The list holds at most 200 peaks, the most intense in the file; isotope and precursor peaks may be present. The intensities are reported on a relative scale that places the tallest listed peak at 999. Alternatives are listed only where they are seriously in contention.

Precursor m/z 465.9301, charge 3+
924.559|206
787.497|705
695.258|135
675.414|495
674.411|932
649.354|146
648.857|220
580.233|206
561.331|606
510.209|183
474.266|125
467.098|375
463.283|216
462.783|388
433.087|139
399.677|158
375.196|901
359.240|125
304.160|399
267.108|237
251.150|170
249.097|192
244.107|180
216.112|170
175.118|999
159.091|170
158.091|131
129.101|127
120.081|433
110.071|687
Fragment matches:
y1: 175.118
y3: 359.240
y5: 561.331
y6: 674.411
y7: 787.497
y8: 924.559
y8 2+: 462.783
y11 2+: 648.857
y1-NH3: 158.091
a2: 129.101
GW-CO internal: 216.112
GW internal: 244.107
EH-H2O internal: 249.097
HL internal: 251.150
EH internal: 267.108
GWEH internal: 510.209
imm H: 110.071
imm W: 159.091
y8 2+ M+1: 463.283
y11 2+ M+1: 649.354
y6 M+1: 675.414
Ranking:
1) VGWEHLLTTIAR: 99%
Molecular formula: C64H102N18O17; Calculated mass: 1394.7670 Da; Precursor error: +1.0 ppm; Explained intensity: 72%

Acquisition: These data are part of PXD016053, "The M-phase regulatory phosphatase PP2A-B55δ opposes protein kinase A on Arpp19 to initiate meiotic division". The sample under study is from Xenopus laevis. The proteins underwent trypsin digestion. The experiment used Q Exactive Plus as its mass spectrometer.